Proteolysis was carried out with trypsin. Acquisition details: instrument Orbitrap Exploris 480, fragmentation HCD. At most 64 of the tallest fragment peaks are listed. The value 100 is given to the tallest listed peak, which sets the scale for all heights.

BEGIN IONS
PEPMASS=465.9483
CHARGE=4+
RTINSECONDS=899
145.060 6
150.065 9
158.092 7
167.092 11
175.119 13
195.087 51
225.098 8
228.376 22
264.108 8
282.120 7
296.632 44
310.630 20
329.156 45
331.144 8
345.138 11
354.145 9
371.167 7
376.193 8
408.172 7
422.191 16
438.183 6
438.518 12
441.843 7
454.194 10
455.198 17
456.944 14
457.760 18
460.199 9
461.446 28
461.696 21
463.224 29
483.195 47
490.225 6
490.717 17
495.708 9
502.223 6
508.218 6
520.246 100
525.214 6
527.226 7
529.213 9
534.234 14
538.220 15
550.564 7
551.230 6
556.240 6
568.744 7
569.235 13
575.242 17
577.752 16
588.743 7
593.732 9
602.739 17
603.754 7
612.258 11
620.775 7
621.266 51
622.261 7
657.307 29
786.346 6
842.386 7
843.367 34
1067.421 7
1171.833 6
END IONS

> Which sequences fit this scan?
HGSGSGHSSSHGQ(deam)HGSGSGR
How sure: 0.99

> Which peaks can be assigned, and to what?
520.246 = y6, 621.266 = y13^2, 195.087 = b2, 483.195 = b6, 329.156 = y7^2, 843.367 = y9, 463.224 = y5, 657.307 = y7, 461.446 = precursor-H2O^4, 461.696 = precursor-NH3^4, 310.630 = b7^2, 490.717 = y10^2, 575.242 = y19^3, 455.198 = a6, 602.739 = b13^2, 422.191 = y9^2, 577.752 = y12^2, 538.220 = b12^2, 534.234 = y11^2, 175.119 = y1, 569.235 = y12-NH3^2, 612.258 = y13-H2O^2, 167.092 = a2, 345.138 = b8-H2O^2, 593.732 = b13-H2O^2, 529.213 = b12-H2O^2, 460.199 = y14^3, 354.145 = b8^2, 225.098 = int(HS), 264.108 = b3-H2O, 376.193 = y4, 527.226 = y17^3, 568.744 = y12-H2O^2, 158.092 = y1-NH3, 282.120 = b3, 786.346 = y8, 556.240 = y18^3, 145.060 = int(GS), 508.218 = y16^3

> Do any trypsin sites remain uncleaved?
It has none.